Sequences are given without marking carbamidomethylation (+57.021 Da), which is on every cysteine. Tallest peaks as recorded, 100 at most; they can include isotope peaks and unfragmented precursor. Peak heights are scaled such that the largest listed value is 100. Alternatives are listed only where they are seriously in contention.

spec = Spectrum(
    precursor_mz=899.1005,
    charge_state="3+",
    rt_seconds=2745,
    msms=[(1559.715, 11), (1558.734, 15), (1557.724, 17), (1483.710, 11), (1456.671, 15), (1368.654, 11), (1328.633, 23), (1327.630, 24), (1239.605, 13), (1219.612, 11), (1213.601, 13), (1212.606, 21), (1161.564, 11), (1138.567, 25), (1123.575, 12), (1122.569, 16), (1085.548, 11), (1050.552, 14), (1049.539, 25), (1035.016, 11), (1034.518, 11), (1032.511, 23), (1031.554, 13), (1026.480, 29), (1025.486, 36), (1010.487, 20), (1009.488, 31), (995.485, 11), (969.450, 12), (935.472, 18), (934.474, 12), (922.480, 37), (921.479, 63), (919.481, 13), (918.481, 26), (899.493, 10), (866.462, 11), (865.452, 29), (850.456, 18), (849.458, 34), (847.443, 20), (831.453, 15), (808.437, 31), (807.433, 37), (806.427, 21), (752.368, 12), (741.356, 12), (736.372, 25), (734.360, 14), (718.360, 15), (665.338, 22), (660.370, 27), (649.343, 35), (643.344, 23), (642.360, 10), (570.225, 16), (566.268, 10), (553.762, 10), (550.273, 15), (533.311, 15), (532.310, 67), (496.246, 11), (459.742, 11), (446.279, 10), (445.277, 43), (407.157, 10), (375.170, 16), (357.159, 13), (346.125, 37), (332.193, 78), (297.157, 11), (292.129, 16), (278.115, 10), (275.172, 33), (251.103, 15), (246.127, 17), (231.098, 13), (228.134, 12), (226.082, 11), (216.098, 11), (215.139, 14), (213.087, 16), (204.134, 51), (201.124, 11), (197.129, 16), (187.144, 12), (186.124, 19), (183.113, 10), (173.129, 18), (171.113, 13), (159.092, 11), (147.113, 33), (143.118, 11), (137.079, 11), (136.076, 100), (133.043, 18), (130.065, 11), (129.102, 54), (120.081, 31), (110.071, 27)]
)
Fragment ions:
147.113: y1 +K
204.134: y2 +G
275.172: y3 +A
332.193: y4 +G
445.277: y5 +L
532.310: y6 +S
660.370: y7 +Q
807.433: y8 +F
921.479: y9 +N
1049.539: y10 +Q
1212.606: y11 +Y
1327.630: y12 +D
1456.671: y13 +E
1557.724: y14 +T
171.113: b2 +LG
566.268: b5 +QH(ox)N
665.338: b6 +V
752.368: b7 +S
865.452: b8 +L
1025.486: b9 +C
1138.567: b10 +I
1239.605: b11 +T
1368.654: b12 +E
129.102: y1-H2O
186.124: y2-H2O
642.360: y7-H2O
643.344: y7-NH3
1032.511: y10-NH3
734.360: b7-H2O
847.443: b8-H2O
143.118: a2
173.129: SL-CO internal
183.113: SL-H2O internal
187.144: IT-CO internal
197.129: IT-H2O internal
201.124: SL internal
213.087: TE-H2O internal
215.139: IT internal
216.098: QS internal
231.098: TE internal
292.129: YQ internal
346.125: TED internal
357.159: CIT-H2O internal
375.170: CIT internal
407.157: DYQ internal
110.071: imm(H)
120.081: imm(F)
133.043: imm(C(cam))
136.076: imm(Y)
137.079: imm(Y) iso1
446.279: y5 iso1
533.311: y6 iso1
808.437: y8 iso1
866.462: b8 iso1
922.480: y9 iso1
1213.601: y11 iso1
1328.633: y12 iso1
1558.734: y14 iso1
Top candidate: LGQH(ox)NVSLCITEDYQNFQSLGAGK (tentative)
Observed mass: 2694.280 Da

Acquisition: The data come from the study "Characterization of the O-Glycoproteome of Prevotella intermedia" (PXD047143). This one is from Prevotella intermedia ATCC 25611 = DSM 20706. Digestion enzyme: trypsin. Instrument | Orbitrap Fusion Lumos.